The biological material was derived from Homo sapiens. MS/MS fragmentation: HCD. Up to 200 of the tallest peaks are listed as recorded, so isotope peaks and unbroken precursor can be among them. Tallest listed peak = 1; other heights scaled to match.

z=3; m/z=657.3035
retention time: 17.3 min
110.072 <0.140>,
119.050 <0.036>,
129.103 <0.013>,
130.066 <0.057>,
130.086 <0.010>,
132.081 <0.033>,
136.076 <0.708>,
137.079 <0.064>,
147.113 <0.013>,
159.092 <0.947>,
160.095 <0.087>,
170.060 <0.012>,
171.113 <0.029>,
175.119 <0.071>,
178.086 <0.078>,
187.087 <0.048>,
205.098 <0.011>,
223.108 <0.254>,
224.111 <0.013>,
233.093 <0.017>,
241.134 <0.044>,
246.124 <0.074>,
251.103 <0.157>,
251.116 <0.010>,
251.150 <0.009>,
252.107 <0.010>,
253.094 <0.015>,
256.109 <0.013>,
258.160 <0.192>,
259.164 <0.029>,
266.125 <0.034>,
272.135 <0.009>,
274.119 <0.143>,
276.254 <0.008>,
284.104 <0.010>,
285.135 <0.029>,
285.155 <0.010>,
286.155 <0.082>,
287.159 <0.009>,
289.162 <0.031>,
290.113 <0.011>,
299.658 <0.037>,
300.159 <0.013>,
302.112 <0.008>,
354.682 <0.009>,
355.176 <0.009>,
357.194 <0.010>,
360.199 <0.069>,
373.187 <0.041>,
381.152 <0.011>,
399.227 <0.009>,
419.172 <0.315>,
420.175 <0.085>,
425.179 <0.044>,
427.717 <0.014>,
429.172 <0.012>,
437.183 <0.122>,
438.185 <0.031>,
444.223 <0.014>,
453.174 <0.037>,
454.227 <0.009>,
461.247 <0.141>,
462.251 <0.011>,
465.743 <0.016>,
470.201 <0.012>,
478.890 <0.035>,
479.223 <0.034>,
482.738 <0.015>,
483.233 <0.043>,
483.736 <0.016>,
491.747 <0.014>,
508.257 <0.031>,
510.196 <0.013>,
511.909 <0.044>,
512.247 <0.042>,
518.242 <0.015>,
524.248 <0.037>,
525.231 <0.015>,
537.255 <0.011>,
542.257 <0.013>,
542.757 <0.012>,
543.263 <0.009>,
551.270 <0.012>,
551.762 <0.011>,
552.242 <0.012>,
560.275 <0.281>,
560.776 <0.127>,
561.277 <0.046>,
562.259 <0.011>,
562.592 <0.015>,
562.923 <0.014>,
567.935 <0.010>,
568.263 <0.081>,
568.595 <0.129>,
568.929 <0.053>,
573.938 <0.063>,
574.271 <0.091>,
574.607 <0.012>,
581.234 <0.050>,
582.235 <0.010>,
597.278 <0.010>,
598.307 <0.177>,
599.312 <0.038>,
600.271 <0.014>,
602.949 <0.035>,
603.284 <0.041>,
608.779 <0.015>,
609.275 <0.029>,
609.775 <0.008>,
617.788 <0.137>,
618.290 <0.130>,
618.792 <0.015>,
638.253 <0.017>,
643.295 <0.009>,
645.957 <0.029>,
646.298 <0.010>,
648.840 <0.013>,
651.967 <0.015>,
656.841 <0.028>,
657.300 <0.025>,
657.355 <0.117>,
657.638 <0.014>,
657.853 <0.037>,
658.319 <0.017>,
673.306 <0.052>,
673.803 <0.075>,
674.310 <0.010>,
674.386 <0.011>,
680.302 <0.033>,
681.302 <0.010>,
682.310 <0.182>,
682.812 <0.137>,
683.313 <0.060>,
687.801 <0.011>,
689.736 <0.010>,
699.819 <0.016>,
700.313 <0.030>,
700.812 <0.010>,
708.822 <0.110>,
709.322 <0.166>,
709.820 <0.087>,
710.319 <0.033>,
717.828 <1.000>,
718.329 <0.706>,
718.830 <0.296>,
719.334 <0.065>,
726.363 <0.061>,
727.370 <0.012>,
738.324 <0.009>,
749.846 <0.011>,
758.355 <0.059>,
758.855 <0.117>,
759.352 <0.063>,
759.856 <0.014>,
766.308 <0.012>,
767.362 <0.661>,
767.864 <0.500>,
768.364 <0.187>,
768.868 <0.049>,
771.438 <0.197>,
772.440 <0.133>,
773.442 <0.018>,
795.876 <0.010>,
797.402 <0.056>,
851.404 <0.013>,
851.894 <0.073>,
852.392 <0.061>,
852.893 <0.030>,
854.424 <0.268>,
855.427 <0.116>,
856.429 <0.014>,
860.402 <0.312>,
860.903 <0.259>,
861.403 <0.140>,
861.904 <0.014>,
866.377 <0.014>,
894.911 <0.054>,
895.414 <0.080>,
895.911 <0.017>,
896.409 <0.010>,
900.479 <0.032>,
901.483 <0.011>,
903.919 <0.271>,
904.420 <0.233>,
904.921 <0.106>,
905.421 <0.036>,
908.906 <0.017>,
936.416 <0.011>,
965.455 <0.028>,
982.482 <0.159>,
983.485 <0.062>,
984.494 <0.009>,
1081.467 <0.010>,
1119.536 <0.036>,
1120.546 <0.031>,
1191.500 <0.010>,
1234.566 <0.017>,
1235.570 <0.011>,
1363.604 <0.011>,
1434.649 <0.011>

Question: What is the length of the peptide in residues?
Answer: The peptide has 17 residues.

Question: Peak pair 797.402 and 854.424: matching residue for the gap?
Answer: The residue matching the gap of 57.022 is glycine (G), residue mass 57.021.

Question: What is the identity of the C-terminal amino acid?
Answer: That is arginine (R).

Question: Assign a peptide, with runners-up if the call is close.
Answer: YSWVAEDHQGAQHTANR
Chance of being right: 99%
Also possible: -

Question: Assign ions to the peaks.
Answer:
y1	175.12
y2	289.16
y3	360.20
y4	461.25
y5	598.31
y5++	299.66
y6	726.36
y7	797.40
y8	854.42
y8++	427.72
y9	982.48
y9++	491.75
y10	1119.54
y10++	560.28
y11	1234.57
y11++	617.79
y12	1363.60
y12++	682.31
y13	1434.65
y13++	717.83
y14++	767.36
y14+++	511.91
y15++	860.40
y15+++	573.94
y16++	903.92
y16+++	602.95
b2	251.10
b3	437.18
y2-NH3	272.14
y4-NH3	444.22
y6-H2O++	354.68
y6-NH3++	355.18
y9-NH3	965.46
y9-H2O++	482.74
y9-NH3++	483.23
y10-H2O++	551.27
y10-NH3++	551.76
y11-H2O++	608.78
y11-NH3++	609.28
y12-H2O++	673.31
y12-NH3++	673.80
y13-H2O++	708.82
y14-H2O++	758.36
y14-NH3++	758.86
y15-H2O++	851.40
y15-NH3++	851.89
y16-H2O++	894.91
b2-H2O	233.09
b3-H2O	419.17
b4-H2O	518.24
a2	223.11
p+++	657.30
internal VA	171.11
internal SW-CO	246.12
internal DH	253.09
internal SW-H2O	256.11
internal WV-CO	258.16
internal HQ	266.13
internal SW	274.12
internal WV	286.16
internal VAE	300.16
internal WVA	357.19
internal SWV	373.19
internal DHQ	381.15
internal AEDH	453.17
internal EDHQ	510.20
immonium H	110.07
immonium Y	136.08
immonium W	159.09
immonium Y isotope	137.08
immonium W isotope	160.10
a2 isotope	224.11
b2 isotope	252.11
internal WV-CO isotope	259.16
internal WV isotope	287.16
b3-H2O isotope	420.18
b3 isotope	438.19
y4 isotope	462.25
y9-NH3++ isotope	483.74
y14+++ isotope	512.25
y10++ isotope	560.78
y10++ 2nd isotope	561.28
y15+++ isotope	574.27
y15+++ 2nd isotope	574.61
y5 isotope	599.31
y16+++ isotope	603.28
y11-NH3++ isotope	609.78
y11++ isotope	618.29
y11++ 2nd isotope	618.79
p+++ isotope	657.64
y12-NH3++ isotope	674.31
y12++ isotope	682.81
y12++ 2nd isotope	683.31
y13-H2O++ isotope	709.32
y13-H2O++ 2nd isotope	709.82
y13-H2O++ 3rd isotope	710.32
y13++ isotope	718.33
y13++ 2nd isotope	718.83
y13++ 3rd isotope	719.33
y6 isotope	727.37
y14-NH3++ isotope	759.35
y14-NH3++ 2nd isotope	759.86
y14++ isotope	767.86
y14++ 2nd isotope	768.36
y14++ 3rd isotope	768.87
y15-NH3++ isotope	852.39
y15-NH3++ 2nd isotope	852.89
y8 isotope	855.43
y8 2nd isotope	856.43
y15++ isotope	860.90
y15++ 2nd isotope	861.40
y15++ 3rd isotope	861.90
y16-H2O++ isotope	895.41
y16-H2O++ 2nd isotope	895.91
y16-H2O++ 3rd isotope	896.41
y16++ isotope	904.42
y16++ 2nd isotope	904.92
y16++ 3rd isotope	905.42
y9 isotope	983.49
y9 2nd isotope	984.49
y10 isotope	1120.55
y11 isotope	1235.57